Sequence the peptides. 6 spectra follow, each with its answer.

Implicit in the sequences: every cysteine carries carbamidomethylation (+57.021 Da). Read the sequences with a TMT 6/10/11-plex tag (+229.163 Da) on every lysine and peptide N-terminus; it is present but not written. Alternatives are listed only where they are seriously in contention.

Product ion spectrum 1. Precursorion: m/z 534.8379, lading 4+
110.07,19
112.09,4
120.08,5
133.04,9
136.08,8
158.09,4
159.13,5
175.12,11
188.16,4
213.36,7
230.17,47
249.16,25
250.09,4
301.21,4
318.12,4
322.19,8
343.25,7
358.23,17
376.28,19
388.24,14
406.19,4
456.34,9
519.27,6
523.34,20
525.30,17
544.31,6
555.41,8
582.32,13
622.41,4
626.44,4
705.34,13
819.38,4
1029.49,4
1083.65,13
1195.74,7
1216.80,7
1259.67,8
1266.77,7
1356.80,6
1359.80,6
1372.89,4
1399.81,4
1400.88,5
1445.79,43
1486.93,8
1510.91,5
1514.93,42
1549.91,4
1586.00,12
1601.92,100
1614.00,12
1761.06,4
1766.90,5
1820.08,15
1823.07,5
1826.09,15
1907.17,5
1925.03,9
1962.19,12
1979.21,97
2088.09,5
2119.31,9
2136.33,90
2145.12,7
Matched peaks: 2136.33 is precursor, 230.17 is whole tag, 1514.93 is b9, 523.34 is y2, 376.28 is y1, 1586.00 is a10, 1614.00 is b10, 1486.93 is a9, 1216.80 is b6, 120.08 is imm(F), 1400.88 is b8, 1549.91 is y11, 1761.06 is b11, 626.44 is b2-H2O, 622.41 is y3, 1372.89 is a8
What it could be: {"KGGTKGPSNVFK": "90%"}
Calculated monoisotopic mass: 2135.3238 Da | Bond coverage: 6 of 11

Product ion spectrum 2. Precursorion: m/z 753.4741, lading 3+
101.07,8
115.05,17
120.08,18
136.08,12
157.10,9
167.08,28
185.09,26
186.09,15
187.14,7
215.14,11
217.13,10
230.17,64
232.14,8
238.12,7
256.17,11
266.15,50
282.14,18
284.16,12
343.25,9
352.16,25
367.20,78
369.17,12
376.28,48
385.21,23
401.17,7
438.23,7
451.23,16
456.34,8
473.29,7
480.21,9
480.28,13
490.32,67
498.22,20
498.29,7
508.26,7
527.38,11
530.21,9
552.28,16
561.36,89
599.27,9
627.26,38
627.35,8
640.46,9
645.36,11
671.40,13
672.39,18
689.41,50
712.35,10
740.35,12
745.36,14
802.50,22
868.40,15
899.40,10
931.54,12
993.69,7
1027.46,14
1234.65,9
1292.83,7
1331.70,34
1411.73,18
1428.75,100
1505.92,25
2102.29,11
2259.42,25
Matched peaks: 230.17 is whole tag, 376.28 is y1, 120.08 is imm(F), 527.38 is b3, 343.25 is b1, 640.46 is b4, 456.34 is b2, 993.69 is y4, 1292.83 is y7
What it could be: {"LLALNPDAVELFKK": "90%"}
Calculated monoisotopic mass: 2257.4018 Da | Bond coverage: 7 of 13

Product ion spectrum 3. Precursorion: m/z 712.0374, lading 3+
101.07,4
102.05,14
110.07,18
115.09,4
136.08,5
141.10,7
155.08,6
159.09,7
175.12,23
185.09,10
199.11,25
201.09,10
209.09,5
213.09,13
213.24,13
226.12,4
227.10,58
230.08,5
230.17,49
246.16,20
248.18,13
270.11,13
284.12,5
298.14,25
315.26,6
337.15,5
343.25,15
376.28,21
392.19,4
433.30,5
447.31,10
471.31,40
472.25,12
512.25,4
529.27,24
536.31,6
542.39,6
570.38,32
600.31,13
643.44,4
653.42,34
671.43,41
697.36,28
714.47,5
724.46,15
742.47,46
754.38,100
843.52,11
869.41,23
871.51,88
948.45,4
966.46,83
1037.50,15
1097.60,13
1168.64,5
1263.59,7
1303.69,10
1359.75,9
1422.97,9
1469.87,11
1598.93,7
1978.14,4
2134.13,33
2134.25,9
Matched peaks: 754.38 is y8, 871.51 is b6, 966.46 is y10, 227.10 is internal EP, 230.17 is whole tag, 742.47 is b5, 671.43 is b4, 471.31 is b2, 653.42 is b4-H2O, 570.38 is b3, 697.36 is y7, 298.14 is internal AEP, 199.11 is internal EP-CO, 529.27 is y5, 869.41 is y9, 175.12 is y1, 246.16 is y2, 1037.50 is y11, 724.46 is b5-H2O, 343.25 is b1, 102.05 is imm(E), 213.09 is internal PD, 600.31 is y6, 270.11 is internal PDG, 1097.60 is b8, 472.25 is y4, 843.52 is a6, 201.09 is internal AE, 185.09 is internal PD-CO, 1263.59 is y13, 315.26 is a1, 542.39 is a3, 155.08 is internal GP, 284.12 is internal APD, 209.09 is internal EP-H2O, 1168.64 is b9, 714.47 is a5, 948.45 is y10-H2O, 101.07 is imm(Q), 226.12 is internal GPA, 643.44 is a4, 512.25 is y5-NH3
What it could be: {"IQVTAEPEAPDGPAGPEAR": "99%"}
Calculated monoisotopic mass: 2133.0905 Da | Bond coverage: 16 of 18

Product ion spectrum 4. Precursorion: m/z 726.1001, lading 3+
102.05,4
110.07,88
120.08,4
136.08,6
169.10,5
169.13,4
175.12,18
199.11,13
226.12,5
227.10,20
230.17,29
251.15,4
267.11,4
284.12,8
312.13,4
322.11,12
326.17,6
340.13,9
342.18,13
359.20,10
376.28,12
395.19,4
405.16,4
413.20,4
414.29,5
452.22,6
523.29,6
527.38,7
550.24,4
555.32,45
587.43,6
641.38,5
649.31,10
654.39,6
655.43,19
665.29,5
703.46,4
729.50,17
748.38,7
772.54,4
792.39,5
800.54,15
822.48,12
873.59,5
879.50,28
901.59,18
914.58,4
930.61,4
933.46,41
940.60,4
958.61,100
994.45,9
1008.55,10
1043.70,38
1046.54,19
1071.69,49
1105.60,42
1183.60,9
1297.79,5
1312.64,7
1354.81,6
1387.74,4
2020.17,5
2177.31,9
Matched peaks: 958.61 is b6, 1071.69 is b7, 555.32 is y5, 1105.60 is y11, 1043.70 is a7, 230.17 is whole tag, 879.50 is y9, 227.10 is internal PE, 901.59 is b5, 175.12 is y1, 729.50 is b3, 800.54 is b4, 342.18 is y3-NH3, 199.11 is internal PE-CO, 822.48 is y8, 1008.55 is y10, 359.20 is y3, 284.12 is internal PEG, 1354.81 is b10, 587.43 is b1, 654.39 is y6, 452.22 is internal PEGPA, 226.12 is internal GPA, 1297.79 is b9, 169.10 is internal PA, 873.59 is a5, 930.61 is a6, 102.05 is imm(E), 772.54 is a4, 940.60 is b6-H2O
What it could be: {"KAAATGLPEGPAVPVPSR": "99%"}
Calculated monoisotopic mass: 2175.2781 Da | Bond coverage: 13 of 17

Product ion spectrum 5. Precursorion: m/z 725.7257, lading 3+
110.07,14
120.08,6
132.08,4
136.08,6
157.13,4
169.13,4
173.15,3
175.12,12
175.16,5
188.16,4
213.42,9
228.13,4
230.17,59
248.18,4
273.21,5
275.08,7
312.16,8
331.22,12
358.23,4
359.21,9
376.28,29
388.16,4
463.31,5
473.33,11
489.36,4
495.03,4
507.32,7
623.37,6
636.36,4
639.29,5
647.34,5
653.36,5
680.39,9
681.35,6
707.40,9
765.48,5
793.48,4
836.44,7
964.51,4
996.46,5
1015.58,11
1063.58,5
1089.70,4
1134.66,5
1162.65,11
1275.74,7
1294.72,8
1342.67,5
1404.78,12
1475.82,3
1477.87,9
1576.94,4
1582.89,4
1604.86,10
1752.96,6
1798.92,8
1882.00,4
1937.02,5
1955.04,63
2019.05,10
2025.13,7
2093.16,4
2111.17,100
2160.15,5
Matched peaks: 230.17 is whole tag, 376.28 is y1, 1404.78 is b8-CH4SO, 331.22 is a1, 1015.58 is b5-CH4SO, 1162.65 is b6-CH4SO, 1604.86 is b10-CH4SO, 359.21 is b1, 707.40 is y4, 836.44 is y5, 1275.74 is b7-CH4SO, 507.32 is y2, 120.08 is imm(F), 1752.96 is y11-CH4SO, 636.36 is y3, 1582.89 is y9, 1475.82 is b9-CH4SO
What it could be: {"EM[Oxidation]SKEFIEAEMK": "90%"}
Calculated monoisotopic mass: 2174.1572 Da | Bond coverage: 7 of 11

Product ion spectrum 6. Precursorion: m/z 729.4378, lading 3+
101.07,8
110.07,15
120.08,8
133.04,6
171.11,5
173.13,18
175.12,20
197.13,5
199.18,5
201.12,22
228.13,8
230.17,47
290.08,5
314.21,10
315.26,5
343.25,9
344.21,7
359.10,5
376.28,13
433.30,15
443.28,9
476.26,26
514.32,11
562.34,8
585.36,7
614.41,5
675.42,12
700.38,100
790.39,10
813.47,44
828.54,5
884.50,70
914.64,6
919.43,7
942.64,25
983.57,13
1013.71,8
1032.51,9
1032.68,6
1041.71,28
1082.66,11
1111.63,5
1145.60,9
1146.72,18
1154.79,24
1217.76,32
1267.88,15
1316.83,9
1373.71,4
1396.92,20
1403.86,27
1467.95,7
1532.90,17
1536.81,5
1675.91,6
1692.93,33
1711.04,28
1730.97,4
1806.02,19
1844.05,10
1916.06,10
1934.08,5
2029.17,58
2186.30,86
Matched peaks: 2186.30 is precursor, 230.17 is whole tag, 1041.71 is b5, 1711.04 is b11, 476.26 is y4, 942.64 is b4, 1154.79 is b6, 1396.92 is b8, 175.12 is y1, 1267.88 is b7, 790.39 is y7, 1844.05 is y14, 1145.60 is y10, 1032.51 is y9, 343.25 is b1, 101.07 is imm(Q), 1013.71 is a5, 1467.95 is b9, 919.43 is y8, 914.64 is a4, 315.26 is a1, 1373.71 is y12, 1730.97 is y13
What it could be: {"IIKEVLLEAQDMAVR": "99%"}
Calculated monoisotopic mass: 2185.2910 Da | Bond coverage: 11 of 14

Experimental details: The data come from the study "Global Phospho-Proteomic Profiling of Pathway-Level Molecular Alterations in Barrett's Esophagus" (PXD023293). Taxon: Homo sapiens. Enzymatic digestion was performed using trypsin. Measurements were performed with Q Exactive HF-X as the instrument. Peaks come from MaxQuant's processed lists, in which most multiply charged fragments are given as 1+.